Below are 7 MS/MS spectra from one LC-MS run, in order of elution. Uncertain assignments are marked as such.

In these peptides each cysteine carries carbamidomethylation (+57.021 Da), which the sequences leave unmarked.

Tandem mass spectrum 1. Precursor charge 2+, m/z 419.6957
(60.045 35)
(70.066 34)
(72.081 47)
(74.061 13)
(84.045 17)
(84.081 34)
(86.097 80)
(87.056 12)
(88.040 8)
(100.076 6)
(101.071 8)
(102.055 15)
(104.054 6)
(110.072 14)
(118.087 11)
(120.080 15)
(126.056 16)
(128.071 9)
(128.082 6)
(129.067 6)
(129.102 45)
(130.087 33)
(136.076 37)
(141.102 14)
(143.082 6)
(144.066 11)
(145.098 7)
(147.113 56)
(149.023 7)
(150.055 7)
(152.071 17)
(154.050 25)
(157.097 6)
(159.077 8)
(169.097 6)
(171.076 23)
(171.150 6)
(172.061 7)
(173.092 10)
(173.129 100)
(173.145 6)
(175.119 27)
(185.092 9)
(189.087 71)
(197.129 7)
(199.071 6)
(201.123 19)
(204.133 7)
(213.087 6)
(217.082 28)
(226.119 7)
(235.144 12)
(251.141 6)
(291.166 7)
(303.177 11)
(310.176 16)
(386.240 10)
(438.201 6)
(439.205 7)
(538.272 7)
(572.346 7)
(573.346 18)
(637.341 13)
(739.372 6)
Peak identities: -
Sequences that fit: no peptide assigned

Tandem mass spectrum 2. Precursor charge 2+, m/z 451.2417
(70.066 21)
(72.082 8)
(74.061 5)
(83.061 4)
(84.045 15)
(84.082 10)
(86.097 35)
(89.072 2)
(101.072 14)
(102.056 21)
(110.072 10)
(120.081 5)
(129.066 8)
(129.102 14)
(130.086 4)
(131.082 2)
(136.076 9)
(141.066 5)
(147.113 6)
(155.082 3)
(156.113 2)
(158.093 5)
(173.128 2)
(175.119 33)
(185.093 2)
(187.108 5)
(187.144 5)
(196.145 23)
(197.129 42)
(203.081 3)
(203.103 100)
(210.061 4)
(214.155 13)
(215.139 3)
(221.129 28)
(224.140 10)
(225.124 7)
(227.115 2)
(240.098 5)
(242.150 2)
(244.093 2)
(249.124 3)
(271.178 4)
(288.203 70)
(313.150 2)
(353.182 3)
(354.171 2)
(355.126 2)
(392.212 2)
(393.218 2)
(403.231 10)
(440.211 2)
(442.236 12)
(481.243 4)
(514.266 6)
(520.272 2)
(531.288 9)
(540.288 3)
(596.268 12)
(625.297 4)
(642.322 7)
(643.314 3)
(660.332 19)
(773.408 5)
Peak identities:
  175.119 y_1
  288.203 y_2
  403.231 y_3
  531.288 y_4
  660.332 y_5
  773.408 y_6
  242.150 b_2
  158.093 y_1-17
  271.178 y_2-17
  514.266 y_4-17
  642.322 y_5-18
  224.140 b_2-18
  225.124 b_2-17
  353.182 b_3-18
  481.243 b_4-18
  596.268 b_5-18
  101.072 a_1
  214.155 a_2
  442.236 parent-18^2+
  244.093 internal QD
  84.045 imm(E-18)
  86.097 imm(L/I)
  102.056 imm(E)
Sequences that fit:
#1 QLEQDIR, 98%

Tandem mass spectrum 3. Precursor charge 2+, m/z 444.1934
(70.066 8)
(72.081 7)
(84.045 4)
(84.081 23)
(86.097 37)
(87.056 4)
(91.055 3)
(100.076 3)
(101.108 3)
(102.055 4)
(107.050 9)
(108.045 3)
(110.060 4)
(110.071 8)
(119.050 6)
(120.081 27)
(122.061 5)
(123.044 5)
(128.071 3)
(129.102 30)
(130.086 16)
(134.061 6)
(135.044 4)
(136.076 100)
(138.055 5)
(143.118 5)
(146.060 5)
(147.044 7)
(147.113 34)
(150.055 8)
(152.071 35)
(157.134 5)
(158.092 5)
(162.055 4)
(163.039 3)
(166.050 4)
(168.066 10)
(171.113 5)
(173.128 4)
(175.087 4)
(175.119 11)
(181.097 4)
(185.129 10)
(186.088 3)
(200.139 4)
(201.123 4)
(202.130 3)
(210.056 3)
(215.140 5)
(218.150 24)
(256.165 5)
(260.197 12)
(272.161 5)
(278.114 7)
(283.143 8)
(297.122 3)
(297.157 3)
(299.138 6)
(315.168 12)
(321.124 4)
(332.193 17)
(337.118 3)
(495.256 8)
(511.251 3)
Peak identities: -
Sequences that fit: none found

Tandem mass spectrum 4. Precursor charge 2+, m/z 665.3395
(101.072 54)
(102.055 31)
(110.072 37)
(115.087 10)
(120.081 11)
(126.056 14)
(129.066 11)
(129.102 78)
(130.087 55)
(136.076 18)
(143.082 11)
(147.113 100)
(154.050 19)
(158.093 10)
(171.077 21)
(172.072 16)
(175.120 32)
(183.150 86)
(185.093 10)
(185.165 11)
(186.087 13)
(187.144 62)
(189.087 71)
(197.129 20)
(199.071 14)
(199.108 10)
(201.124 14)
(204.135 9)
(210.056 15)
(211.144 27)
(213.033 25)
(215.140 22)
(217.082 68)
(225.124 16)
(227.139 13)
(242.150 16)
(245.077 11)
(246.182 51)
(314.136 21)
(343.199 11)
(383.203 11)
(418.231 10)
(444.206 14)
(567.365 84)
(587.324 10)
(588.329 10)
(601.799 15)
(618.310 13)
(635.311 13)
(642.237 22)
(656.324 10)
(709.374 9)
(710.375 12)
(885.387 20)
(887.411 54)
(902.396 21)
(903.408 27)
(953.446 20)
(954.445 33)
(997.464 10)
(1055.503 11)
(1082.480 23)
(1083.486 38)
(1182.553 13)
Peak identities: -
Sequences that fit: unknown

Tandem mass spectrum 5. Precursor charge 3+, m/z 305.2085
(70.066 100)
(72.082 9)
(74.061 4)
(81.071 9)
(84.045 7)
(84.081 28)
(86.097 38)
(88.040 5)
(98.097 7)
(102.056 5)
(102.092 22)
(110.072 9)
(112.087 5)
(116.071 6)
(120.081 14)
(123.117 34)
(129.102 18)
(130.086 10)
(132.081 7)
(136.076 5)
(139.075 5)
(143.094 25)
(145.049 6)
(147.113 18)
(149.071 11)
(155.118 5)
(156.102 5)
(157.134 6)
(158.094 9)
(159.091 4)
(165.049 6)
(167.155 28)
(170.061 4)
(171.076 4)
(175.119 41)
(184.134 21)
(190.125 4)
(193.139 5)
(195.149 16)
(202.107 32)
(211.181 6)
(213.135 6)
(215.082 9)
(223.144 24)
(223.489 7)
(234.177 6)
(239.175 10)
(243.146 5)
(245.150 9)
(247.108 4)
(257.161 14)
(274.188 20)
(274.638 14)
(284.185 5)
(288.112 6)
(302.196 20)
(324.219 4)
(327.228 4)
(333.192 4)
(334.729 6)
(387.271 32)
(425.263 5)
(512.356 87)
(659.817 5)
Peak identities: -
Sequences that fit: none found

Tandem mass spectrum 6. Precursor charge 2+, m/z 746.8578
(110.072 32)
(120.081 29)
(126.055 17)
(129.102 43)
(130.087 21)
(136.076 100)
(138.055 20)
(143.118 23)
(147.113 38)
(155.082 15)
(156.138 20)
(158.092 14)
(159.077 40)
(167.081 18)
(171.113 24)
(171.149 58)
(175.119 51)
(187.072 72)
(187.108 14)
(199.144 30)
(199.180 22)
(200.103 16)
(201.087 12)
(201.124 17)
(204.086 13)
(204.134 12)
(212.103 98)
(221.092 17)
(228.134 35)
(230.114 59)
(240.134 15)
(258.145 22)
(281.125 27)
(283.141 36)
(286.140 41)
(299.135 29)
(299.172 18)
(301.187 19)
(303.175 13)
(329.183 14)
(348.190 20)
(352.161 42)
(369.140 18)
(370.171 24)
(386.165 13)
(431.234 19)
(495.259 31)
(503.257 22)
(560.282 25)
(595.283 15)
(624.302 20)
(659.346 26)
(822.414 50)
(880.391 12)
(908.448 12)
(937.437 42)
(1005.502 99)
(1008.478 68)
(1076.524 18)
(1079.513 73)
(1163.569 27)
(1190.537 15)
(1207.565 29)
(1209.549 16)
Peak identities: -
Sequences that fit: no confident match

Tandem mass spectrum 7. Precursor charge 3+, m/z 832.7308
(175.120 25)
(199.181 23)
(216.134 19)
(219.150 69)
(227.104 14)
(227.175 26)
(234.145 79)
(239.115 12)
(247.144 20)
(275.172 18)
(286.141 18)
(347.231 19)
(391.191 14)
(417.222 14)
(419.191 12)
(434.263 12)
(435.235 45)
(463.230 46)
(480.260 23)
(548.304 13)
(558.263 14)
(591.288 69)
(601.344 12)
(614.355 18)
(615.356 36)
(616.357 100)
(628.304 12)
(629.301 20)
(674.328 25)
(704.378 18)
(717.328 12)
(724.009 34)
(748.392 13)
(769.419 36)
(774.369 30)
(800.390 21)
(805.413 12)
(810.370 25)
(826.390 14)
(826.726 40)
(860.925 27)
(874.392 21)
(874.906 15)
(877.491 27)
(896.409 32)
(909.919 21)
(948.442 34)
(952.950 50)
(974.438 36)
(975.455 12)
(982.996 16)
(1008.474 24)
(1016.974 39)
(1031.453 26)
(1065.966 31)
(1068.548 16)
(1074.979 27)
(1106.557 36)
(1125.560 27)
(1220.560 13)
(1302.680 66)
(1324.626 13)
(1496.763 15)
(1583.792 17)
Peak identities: -
Sequences that fit: not identified

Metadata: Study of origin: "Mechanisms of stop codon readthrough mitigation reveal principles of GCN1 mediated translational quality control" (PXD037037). Species listed for the study: Caenorhabditis elegans and Homo sapiens. Cleaved with trypsin. Spectra were recorded on Q Exactive HF using HCD fragmentation.